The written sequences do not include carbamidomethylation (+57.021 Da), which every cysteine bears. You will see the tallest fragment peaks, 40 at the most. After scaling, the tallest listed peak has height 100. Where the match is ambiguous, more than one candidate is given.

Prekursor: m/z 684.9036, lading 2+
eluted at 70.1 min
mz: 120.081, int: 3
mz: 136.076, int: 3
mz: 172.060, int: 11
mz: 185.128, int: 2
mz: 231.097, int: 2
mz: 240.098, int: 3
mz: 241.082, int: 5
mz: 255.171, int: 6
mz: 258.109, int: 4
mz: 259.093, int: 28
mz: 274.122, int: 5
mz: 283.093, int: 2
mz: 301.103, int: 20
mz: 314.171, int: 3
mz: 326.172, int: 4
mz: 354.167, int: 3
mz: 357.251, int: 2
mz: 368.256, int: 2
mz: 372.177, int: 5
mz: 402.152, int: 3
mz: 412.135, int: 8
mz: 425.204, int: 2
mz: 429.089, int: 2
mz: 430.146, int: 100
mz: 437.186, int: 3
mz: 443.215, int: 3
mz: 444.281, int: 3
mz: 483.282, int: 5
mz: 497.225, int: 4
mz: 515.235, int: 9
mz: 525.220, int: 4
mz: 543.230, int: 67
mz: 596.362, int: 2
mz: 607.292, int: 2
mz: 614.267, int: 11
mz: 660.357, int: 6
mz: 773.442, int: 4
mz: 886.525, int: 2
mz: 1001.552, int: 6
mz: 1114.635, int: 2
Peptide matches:
1. (+27.99)-IILDLISESPIK	40%
2. none of these	60%
Annotation: 255.171 b2, 357.251 y3, 368.256 b3, 444.281 y4, 483.282 b4, 596.362 b5, 660.357 y6, 773.442 y7, 886.525 y8, 1001.552 y9, 1114.635 y10

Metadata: The sample material stems from Homo sapiens. Flag immunoprecipitation-mass spectrometry was used to find proteins that interact with CDK4, seeking deubiquitinases that control CDK4 stability. HEK-293T cells were transfected with Flag-tagged CDK4 or an empty Flag vector and the anti-Flag pull-downs were compared. Conditions of this sample: strain: HEK-293T; material: cells; genotype: Flag empty vector; treatment: anti-Flag immunoprecipitation; time: 48 h after transfection; extract: Flag M2-agarose pull-down, SDS-PAGE. The proteins were cleaved with trypsin. Setup: Orbitrap Fusion Lumos, HCD.